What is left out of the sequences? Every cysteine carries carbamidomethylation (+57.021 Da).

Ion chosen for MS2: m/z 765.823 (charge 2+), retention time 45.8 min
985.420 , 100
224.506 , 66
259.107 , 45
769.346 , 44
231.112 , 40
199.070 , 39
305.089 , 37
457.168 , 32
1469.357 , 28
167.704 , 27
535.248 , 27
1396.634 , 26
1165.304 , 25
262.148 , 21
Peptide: [Gln->pyro-Glu]-QFESASESFSGESR (prob. 90%)
Monoisotopic mass: 1529.6270 Da
Share of listed intensity explained: 55%
Bonds covered: 5 of 13
Protein: Nucleoporin NUP120 (SMACR_04276, A0A8S8ZYE1)
Observed mass: 1529.631 Da
Order not fixed by the main ion series: Q1-F2, E3-A5, S6-E7, S8-F9, S10-E12, S13-R14
Peak annotations: 231.11 a2; 259.11 b2; 262.15 y2; 457.17 b4-H2O; 535.25 y5; 769.35 y7; 985.42 y9

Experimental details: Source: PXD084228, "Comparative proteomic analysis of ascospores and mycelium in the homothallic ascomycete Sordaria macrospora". Species sampled: Sordaria macrospora. Proteolysis: trypsin. Fragmentation by HCD; spectra measured on Q Exactive HF.